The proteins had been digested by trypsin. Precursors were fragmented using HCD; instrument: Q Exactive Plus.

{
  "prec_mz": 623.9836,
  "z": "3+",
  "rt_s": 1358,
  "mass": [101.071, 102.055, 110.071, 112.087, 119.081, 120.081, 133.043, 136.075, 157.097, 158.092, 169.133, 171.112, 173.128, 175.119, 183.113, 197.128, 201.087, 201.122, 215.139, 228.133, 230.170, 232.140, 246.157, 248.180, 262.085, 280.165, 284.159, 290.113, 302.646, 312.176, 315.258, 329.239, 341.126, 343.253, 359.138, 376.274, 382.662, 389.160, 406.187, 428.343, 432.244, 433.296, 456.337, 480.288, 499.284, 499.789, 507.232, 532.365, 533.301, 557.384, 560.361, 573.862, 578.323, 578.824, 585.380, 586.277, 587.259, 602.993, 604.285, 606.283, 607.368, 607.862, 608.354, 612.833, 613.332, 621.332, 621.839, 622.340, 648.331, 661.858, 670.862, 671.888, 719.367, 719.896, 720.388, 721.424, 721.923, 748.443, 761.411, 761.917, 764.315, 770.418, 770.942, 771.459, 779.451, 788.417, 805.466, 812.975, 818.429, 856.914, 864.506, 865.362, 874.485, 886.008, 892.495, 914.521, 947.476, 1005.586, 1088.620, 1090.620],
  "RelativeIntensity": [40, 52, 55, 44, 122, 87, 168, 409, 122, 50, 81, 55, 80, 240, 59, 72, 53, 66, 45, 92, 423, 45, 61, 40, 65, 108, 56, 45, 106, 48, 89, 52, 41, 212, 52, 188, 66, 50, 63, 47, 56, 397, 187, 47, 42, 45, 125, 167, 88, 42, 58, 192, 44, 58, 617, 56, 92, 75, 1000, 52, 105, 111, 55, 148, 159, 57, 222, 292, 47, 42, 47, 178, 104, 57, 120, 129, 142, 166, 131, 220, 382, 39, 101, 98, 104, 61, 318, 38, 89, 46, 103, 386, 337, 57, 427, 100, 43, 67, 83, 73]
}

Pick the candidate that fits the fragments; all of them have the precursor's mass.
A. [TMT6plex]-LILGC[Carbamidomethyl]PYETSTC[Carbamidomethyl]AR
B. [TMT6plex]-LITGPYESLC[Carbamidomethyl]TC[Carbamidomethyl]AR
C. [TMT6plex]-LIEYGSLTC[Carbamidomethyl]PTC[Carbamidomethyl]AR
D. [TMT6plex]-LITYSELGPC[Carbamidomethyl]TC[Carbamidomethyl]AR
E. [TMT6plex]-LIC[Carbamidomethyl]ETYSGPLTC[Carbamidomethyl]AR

Candidate C, [TMT6plex]-LIEYGSLTC[Carbamidomethyl]PTC[Carbamidomethyl]AR.

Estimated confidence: 0.99
Ion assignments: y(5) at 604.285, b(3) at 585.380, b(6) at 892.495, tag ion at 230.170, immonium Y at 136.075, y(7) at 865.362, y(6) at 764.315, b(6)-H2O at 874.485, b(5) at 805.466, y(1) at 175.119, b(1) at 343.253, b(2) at 456.337, immonium C(cam) at 133.043, b(4) at 748.443, y(4) at 507.232, y(5)++ at 302.646, a(6) at 864.506, y(5)-NH3 at 587.259, a(1) at 315.258, b(8)-H2O at 1088.620, int(SL-CO) at 173.128, int(LT-H2O) at 197.128, b(7) at 1005.586, int(SL) at 201.122, y(6)++ at 382.662, int(TC[Carbamidomethyl]) at 262.085, y(3) at 406.187, y(2) at 246.157, int(SL-H2O) at 183.113, y(5)-H2O at 586.277, immonium E at 102.055, int(TC[Carbamidomethyl]P) at 359.138, y(3)-NH3 at 389.160, y(1)-NH3 at 158.092, a(2) at 428.343, int(LT) at 215.139, immonium R-NH3 at 112.087, a(3) at 557.384, int(TC[Carbamidomethyl]P-H2O) at 341.126